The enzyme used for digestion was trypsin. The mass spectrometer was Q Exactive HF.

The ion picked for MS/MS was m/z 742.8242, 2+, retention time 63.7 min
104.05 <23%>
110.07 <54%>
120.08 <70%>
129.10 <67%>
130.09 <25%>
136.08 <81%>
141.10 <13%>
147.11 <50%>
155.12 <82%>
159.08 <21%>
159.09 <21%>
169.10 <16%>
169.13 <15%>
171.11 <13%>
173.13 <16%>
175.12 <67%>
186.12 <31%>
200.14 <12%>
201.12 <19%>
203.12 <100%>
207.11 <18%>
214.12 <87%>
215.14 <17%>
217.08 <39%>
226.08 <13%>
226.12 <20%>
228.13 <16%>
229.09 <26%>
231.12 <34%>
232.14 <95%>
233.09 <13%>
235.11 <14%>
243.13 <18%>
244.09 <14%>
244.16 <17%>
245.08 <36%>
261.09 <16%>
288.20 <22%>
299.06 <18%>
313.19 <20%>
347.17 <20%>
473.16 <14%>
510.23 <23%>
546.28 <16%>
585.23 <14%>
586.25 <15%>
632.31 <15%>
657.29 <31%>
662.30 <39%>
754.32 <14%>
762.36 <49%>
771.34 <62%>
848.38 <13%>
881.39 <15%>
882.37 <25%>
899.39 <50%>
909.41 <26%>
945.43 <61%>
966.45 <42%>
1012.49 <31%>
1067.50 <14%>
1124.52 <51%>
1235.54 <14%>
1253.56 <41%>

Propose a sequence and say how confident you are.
{"DENNLQNFYDGR": "99%"}

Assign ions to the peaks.
120.08 F immonium; 136.08 Y immonium; 175.12 y1; 217.08 a2; 232.14 y2; 245.08 b2; 347.17 y3; 473.16 b4; 510.23 y4; 586.25 b5; 657.29 y5; 754.32 y6-NH3; 771.34 y6; 881.39 y7-H2O; 882.37 y7-NH3; 899.39 y7; 1012.49 y8
Likely interfering peptide: VMEGTGFSEEELR, 2+, precursor 742.34. Ions: 231.12 b2; 288.20 y2; 762.36 y6; 966.45 y8; 1067.50 y9; 1124.52 y10; 1253.56 y11